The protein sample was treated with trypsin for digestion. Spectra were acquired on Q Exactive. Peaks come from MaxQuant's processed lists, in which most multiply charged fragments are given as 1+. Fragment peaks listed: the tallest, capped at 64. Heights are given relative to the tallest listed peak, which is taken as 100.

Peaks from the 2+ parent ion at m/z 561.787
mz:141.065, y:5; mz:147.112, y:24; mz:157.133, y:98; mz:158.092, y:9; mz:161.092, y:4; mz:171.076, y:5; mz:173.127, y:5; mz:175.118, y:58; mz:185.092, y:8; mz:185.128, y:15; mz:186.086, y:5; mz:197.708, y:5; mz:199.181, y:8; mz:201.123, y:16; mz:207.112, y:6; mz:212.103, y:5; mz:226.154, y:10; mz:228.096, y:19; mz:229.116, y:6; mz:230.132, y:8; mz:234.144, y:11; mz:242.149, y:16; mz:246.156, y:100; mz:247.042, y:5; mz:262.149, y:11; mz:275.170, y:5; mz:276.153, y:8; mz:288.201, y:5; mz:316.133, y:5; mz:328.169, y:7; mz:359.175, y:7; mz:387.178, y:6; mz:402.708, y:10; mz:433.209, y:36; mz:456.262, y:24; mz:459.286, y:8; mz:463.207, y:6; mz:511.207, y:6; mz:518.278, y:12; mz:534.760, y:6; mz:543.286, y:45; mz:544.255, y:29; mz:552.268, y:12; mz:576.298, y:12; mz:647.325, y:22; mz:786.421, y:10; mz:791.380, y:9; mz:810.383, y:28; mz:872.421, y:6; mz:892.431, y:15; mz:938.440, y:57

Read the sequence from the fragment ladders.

Neutral mass 1121.559 Da (precursor m/z 561.787, 2+).

Reading the y ions from the C-terminus, with water plus a proton (19.018) as the start:
y1 147.112: +128.094 = K
y2 276.153: +129.041 = E
y4 518.278: +242.125 = a gap that fits E + L/I, or K + N (order open)
y5 647.325: +129.047 = E
y6 810.383: +163.058 = Y
y(n) 938.440: +128.057 = a gap that fits Q, or A + G (order open)
Last y ion to MH+: 184.13 = a gap that fits A + L/I (order open)

b series, read from the N-terminus, beginning at a proton (1.007):
b2 185.128: +184.121 = a gap that fits A + L/I (order open)
b3 242.149: +57.021 = G

Joining the ladders at b 242.149 and y 810.383: 71.04 = A

Putting the steps together: [184.121]GAYE[242.125]EK. This is not a full sequence.

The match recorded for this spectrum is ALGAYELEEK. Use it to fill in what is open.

AL accounts for the 184.121 gap (calc. 184.121).
LE accounts for the 242.125 gap (calc. 242.127).
The peptide's calculated mass is 1121.560 Da.

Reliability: confident, 99%
Ion assignments:
* 147.112 = y1+
* 276.153 = y2+
* 518.278 = y4+
* 647.325 = y5+
* 810.383 = y6+
* 938.440 = y8+
* 185.128 = b2+
* 242.149 = b3+
* 157.133 = a2+